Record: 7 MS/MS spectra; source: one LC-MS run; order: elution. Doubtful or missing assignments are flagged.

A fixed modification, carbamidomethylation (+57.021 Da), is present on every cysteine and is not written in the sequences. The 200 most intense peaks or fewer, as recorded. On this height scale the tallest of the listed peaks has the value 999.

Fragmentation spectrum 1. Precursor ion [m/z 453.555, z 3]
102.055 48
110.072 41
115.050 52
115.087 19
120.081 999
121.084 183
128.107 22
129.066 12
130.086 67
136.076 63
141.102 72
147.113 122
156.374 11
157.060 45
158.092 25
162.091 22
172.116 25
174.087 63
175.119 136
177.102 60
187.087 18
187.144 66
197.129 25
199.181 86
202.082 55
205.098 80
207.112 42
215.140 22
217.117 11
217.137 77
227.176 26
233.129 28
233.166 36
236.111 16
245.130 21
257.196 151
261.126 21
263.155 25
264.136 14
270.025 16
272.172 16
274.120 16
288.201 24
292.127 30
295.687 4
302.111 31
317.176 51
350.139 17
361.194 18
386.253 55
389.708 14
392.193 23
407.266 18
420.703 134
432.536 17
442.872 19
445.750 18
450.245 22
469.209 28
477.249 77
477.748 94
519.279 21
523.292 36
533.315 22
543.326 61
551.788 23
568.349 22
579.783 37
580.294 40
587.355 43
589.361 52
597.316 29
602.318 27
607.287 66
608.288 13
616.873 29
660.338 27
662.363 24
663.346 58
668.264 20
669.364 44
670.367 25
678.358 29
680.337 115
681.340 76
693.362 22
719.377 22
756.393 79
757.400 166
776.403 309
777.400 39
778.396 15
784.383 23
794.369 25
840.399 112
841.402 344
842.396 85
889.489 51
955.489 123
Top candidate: NSGFLGGEFM[Oxidation]KR (prob. 80%)
Assigned peaks: 102.055 imm(E), 120.081 imm(F), 121.084 imm(F) isotope, 158.092 y1-NH3, 174.087 a2, 175.119 y1, 202.082 b2, 217.117 y3-NH3(2+), 274.120 internal SGF-H2O, 292.127 internal SGF, 386.253 y3-CH4SO, 392.193 y6(2+), 420.703 y7(2+), 450.245 y3, 477.249 y8(2+), 533.315 y4-CH4SO, 580.294 y4-NH3, 597.316 y4, 662.363 y5-CH4SO, 719.377 y6-CH4SO, 776.403 y7-CH4SO, 777.400 y7-CH4SO isotope, 840.399 y7, 889.489 y8-CH4SO

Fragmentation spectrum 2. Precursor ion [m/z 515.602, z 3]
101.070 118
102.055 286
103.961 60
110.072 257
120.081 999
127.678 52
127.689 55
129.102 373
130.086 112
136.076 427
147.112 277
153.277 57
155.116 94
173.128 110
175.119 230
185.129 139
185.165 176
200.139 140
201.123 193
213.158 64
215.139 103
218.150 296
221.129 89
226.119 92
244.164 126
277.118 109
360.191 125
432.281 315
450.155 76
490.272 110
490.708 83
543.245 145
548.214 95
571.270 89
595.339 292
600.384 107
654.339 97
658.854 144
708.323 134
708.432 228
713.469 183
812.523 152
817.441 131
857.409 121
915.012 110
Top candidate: DKSETFELYTLAK (prob. 90%)
Assigned peaks: 102.055 imm(E), 120.081 imm(F), 129.102 y1-H2O, 130.086 y1-NH3, 136.076 imm(Y), 147.112 y1, 185.129 internal LA, 200.139 y2-H2O, 201.123 y2-NH3, 215.139 internal TL, 218.150 y2, 226.119 b2-H2O, 277.118 internal FE, 432.281 y4, 543.245 b5-H2O, 595.339 y5, 708.323 b6, 708.432 y6

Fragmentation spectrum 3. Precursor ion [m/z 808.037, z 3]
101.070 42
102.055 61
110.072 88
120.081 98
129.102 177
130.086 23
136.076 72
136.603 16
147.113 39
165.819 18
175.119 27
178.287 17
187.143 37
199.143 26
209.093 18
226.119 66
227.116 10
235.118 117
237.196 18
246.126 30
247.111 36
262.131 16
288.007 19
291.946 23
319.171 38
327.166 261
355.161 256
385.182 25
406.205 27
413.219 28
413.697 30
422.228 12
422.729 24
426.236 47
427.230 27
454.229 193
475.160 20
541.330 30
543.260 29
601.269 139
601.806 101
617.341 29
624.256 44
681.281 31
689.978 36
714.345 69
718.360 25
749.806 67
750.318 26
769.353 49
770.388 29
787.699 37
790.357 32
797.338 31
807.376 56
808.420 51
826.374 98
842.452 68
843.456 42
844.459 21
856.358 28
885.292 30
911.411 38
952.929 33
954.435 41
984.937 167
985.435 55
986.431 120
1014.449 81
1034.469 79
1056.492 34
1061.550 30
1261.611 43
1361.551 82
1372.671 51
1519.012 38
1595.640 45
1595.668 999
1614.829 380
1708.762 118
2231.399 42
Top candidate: [Gln->pyro-Glu]-QSGVVM[Oxidation]LLPHSMEGMGPEHSSGR (prob. 99%)
Assigned peaks: 101.070 imm(Q), 102.055 imm(E), 110.072 imm(H), 175.119 y1, 199.143 internal VV, 235.118 internal PH, 247.111 internal VM[Oxidation], 319.171 y3, 327.166 a4, 355.161 b4, 385.182 y7(2+), 406.205 y4, 413.697 y8(2+), 426.236 a5, 454.229 b5, 543.260 y5, 601.269 b6, 681.281 y13(2+), 714.345 b7, 749.806 y14(2+), 769.353 y7, 790.357 b15-NH3(2+), 826.374 y8, 911.411 y17(2+), 984.937 y18(2+), 985.435 y18(2+) isotope, 1014.449 y10, 1034.469 y19(2+), 1061.550 b10, 1261.611 b12-H2O, 1361.551 y13, 1595.668 y15, 1708.762 y16

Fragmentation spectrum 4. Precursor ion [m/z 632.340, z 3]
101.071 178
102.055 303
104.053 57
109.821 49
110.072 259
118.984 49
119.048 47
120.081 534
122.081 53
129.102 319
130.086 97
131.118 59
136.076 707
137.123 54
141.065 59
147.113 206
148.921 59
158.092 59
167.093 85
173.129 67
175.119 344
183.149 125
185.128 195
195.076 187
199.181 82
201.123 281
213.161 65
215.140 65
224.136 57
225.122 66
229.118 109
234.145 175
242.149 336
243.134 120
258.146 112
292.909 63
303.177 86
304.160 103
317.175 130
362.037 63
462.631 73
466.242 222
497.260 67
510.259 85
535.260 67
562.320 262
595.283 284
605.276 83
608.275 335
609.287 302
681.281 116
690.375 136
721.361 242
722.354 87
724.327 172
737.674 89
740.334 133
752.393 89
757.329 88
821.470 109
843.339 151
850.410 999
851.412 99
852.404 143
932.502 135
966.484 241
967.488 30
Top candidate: no peptide assigned

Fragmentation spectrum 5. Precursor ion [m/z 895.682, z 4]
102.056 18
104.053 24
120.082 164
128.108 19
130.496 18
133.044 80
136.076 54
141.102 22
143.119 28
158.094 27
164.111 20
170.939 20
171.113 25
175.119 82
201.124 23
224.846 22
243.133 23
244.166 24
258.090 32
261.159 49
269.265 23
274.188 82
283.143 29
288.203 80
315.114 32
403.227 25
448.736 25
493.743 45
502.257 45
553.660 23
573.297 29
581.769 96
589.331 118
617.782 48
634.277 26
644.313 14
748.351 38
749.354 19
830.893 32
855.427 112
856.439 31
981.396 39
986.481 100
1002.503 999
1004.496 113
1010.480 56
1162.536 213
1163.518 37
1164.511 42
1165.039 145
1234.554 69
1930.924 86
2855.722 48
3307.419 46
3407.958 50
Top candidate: RLSDTPANMM[Oxidation]TPSIFAQAAVDALCPCGVSVEVR (prob. 85%)
Assigned peaks: 102.056 imm(E), 104.053 imm(M), 120.082 imm(F), 133.044 imm(C(cam)), 143.119 internal AV-CO, 158.094 y1-NH3, 171.113 internal AV, 175.119 y1, 201.124 internal LS, 258.090 internal CP, 261.159 internal IF, 274.188 y2, 283.143 internal PAN, 315.114 internal PCG, 403.227 y3, 493.743 b9(2+), 573.297 b5, 581.769 y10(2+), 589.331 y5, 617.782 b11(2+), 830.893 b15-H2O(2+), 855.427 b8, 986.481 b9, 1002.503 y9, 1010.480 b19(2+), 1162.536 y10, 1234.554 b11, 1930.924 b18-H2O

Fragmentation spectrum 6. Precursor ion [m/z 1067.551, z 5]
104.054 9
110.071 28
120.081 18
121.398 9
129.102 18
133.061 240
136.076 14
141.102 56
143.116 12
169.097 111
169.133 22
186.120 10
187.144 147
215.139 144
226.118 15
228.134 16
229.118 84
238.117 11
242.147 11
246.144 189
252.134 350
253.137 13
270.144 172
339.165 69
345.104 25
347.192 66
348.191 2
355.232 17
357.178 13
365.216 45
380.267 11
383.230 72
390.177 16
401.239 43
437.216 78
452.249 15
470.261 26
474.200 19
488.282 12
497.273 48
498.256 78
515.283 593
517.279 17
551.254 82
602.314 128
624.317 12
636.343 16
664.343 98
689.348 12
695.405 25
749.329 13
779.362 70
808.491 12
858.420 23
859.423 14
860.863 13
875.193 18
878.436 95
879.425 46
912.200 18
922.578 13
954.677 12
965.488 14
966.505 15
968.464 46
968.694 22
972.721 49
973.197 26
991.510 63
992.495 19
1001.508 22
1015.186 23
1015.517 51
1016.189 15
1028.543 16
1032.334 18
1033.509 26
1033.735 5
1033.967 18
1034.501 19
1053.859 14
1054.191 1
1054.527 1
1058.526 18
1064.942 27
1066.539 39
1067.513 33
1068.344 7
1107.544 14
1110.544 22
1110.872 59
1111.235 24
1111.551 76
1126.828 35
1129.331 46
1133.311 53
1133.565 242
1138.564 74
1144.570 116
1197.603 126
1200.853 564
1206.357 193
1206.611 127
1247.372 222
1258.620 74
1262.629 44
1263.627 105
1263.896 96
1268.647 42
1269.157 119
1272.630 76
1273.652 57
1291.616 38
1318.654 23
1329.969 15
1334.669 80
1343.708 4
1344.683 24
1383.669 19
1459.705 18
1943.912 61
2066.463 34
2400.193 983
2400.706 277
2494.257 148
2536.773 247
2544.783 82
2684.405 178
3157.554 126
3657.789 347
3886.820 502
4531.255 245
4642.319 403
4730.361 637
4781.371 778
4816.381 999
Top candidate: unidentified

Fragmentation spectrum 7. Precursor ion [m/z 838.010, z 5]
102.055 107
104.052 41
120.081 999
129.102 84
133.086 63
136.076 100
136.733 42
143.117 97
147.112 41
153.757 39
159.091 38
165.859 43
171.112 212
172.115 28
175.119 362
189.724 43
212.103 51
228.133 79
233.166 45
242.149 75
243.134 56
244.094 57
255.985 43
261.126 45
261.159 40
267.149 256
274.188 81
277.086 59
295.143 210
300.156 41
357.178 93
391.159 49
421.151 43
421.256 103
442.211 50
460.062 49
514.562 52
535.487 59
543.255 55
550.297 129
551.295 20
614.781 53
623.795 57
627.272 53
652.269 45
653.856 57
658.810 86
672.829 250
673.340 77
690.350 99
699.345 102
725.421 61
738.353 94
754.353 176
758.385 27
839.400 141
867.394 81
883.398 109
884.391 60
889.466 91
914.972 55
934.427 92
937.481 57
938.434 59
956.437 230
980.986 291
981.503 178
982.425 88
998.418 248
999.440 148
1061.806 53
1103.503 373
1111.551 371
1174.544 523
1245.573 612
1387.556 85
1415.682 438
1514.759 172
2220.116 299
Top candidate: VFHNIDTEFAAVAVVGVGLEGIGFNELEM[Oxidation]LDEGM[Oxidation]EFVR (prob. 90%)
Assigned peaks: 102.055 imm(E), 104.052 imm(M), 120.081 imm(F), 143.117 internal AV-CO, 171.112 internal AV, 172.115 internal AV isotope, 175.119 y1, 228.133 internal NI, 242.149 internal AAV, 243.134 internal LE, 244.094 internal NE, 261.126 internal M[Oxidation]L, 274.188 y2, 277.086 internal EM[Oxidation], 300.156 internal GLE, 357.178 internal NEL, 391.159 internal FNE, 421.256 y3, 442.211 y7(2+), 543.255 b9-H2O(2+), 550.297 y4, 614.781 b11-NH3(2+), 672.829 b12(2+), 690.350 y6-CH4SO, 699.345 b13-H2O(2+), 754.353 y6, 883.398 y7, 934.427 y8-CH4SO, 938.434 b8-H2O, 956.437 b8, 998.418 y8, 1103.503 b9, 1174.544 b10, 1245.573 b11, 1387.556 y11, 1415.682 b13, 1514.759 b14

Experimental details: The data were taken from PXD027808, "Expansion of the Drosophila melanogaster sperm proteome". The sample analysed here came from Drosophila melanogaster. Proteomic analysis of sperm isolated from seminal vesicles of Drosophila melanogaster males to expand the sperm proteome. Sperm came from 7-day-old virgin and mated males, about 300 males pooled per replicate, with two biological replicates per condition planned. The sample: strain: w1118; material: sperm from seminal vesicles; time: 7 days old; medium: cornmeal medium. Cleavage enzyme: trypsin. Spectra from Q Exactive.